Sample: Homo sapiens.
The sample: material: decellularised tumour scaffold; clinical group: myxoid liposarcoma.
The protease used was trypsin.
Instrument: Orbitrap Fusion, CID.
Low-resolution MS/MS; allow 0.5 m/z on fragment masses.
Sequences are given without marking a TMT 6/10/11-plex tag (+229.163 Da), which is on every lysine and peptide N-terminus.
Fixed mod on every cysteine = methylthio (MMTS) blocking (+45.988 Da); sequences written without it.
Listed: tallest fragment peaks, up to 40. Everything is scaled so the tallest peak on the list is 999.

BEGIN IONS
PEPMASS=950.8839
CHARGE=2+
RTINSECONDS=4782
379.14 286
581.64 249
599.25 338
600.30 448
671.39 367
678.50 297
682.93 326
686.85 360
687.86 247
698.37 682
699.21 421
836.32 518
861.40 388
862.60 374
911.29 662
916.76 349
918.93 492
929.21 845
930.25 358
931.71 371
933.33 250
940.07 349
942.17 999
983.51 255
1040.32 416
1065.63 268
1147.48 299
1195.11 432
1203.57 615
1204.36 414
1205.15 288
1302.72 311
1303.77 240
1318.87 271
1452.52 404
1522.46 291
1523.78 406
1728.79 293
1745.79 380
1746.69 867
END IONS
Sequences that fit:
1. CACVYGFTGPQCER (99%)
PTMs: only the fixed ones | Chemical formula: C75[13C]4H122N19[15N]O22S6 | Calculated monoisotopic mass: 1899.7471 Da | Precursor error: +3.2 ppm | Share of listed intensity explained: 36% | Backbone bonds with an ion: 7 of 13 | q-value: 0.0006 | Protein: Fibrillin-2 (FBN2, P35556) | Observed mass: 1899.753 Da
Peak labels: 678.50 = y5; 836.32 = y7; 983.51 = y8; 1040.32 = y9; 1203.57 = y10; 1302.72 = y11; 1522.46 = y13; 379.14 = b1; 599.25 = b3; 698.37 = b4; 861.40 = b5; 1065.63 = b7; 942.17 = precursor-H2O++; 1303.77 = y11 iso1